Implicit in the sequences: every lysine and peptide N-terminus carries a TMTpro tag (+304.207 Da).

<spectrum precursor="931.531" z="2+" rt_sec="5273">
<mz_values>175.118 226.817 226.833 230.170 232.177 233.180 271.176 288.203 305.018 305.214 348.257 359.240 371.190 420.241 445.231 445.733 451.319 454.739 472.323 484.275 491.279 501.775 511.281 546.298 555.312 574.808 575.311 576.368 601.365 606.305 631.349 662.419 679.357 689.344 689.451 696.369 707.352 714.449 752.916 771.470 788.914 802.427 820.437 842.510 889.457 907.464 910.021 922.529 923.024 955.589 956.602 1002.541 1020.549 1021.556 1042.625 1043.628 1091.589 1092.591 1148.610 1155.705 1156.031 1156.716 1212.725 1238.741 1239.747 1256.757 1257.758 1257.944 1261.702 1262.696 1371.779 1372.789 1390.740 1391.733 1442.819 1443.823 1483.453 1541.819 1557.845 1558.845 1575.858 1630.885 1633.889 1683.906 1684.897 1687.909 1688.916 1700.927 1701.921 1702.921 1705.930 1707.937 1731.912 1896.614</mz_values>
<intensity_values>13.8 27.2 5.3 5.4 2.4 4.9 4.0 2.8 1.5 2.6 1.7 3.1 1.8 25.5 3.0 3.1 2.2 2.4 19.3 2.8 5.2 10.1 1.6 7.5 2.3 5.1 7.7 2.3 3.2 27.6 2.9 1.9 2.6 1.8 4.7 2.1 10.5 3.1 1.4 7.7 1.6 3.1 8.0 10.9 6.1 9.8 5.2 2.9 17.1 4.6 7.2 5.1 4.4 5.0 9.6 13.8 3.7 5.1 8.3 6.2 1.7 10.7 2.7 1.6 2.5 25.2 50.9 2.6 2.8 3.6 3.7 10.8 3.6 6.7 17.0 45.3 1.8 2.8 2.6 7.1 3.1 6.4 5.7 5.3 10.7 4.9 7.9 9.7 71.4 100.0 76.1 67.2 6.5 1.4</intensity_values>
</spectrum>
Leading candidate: DADTLSLAGIELAIR (0.99)
Modified residues: only the fixed ones | Calculated monoisotopic mass: 1861.0481 Da | Cleavages seen: 14 of 14 | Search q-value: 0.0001 | Protein's organism: Bdellovibrio bacteriovorus | Residues whose order the peaks leave open: none
Matched peaks: 175.118 -> y1 | 288.203 -> y2 | 359.240 -> y3 | 472.323 -> y4 | 601.365 -> y5 | 714.449 -> y6 | 771.470 -> y7 | 842.510 -> y8 | 955.589 -> y9 | 1042.625 -> y10 | 1155.705 -> y11 | 1256.757 -> y12 | 1371.779 -> y13 | 1442.819 -> y14 | 420.241 -> b1 | 491.279 -> b2 | 606.305 -> b3 | 707.352 -> b4 | 820.437 -> b5 | 907.464 -> b6 | 1020.549 -> b7 | 1091.589 -> b8 | 1148.610 -> b9 | 1261.702 -> b10 | 1390.740 -> b11 | 271.176 -> y2-NH3 | 1238.741 -> y12-H2O | 689.344 -> b4-H2O | 802.427 -> b5-H2O | 889.457 -> b6-H2O | 1002.541 -> b7-H2O | 679.357 -> a4 | 922.529 -> p-H2O++ | 923.024 -> p-NH3++ | 371.190 -> internal AGIE | 305.214 -> intact tag | 1021.556 -> b7 isotope | 1092.591 -> b8 isotope | 1262.696 -> b10 isotope

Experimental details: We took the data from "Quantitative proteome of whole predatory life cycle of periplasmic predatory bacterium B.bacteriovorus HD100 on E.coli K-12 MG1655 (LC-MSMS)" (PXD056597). The specimen is from Bdellovibrio bacteriovorus HD100. Recorded for this sample: strain: HD100 and K-12 MG1655; material: cell pellet; genotype: wild type; medium: Ca/HEPES buffer. Cleavage enzyme: trypsin. MS instrument: Orbitrap Fusion Lumos.